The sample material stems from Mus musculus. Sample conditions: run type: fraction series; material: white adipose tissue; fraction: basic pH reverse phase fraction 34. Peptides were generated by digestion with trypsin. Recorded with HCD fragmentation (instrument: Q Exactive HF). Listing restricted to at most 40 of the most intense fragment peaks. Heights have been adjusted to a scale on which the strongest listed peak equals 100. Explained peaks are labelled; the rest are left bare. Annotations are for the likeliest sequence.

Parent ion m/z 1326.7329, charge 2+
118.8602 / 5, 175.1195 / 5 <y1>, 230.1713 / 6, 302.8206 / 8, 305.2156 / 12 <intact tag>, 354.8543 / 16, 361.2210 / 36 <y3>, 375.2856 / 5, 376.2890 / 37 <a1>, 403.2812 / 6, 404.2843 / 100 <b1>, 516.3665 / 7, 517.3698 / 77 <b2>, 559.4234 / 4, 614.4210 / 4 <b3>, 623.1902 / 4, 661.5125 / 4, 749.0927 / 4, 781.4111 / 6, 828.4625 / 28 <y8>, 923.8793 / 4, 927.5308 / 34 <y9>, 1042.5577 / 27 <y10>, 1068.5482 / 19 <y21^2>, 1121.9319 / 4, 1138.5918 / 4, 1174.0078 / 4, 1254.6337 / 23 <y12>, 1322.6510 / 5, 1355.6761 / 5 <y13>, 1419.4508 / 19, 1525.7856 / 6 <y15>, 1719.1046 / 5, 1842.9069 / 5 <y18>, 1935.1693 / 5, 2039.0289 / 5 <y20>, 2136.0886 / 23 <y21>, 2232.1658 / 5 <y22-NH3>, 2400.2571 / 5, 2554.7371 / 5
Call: [TMTpro]-VLPPVSTEGLTPDDVPALADSVR
Probability: 99%
Modifications: a TMTpro tag on the N-terminus; Formula: C111[13C]7H195N27[15N]2O39; Theoretical neutral mass: 2651.4343 Da; Precursor mass error: +6.4 ppm; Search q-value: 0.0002; Taxon: Mus musculus; Neutral mass: 2651.451 Da; Order not shown by the fragments: P4-V5, S6-E8, G9-L10, P12-D13, P16-D20, S21-V22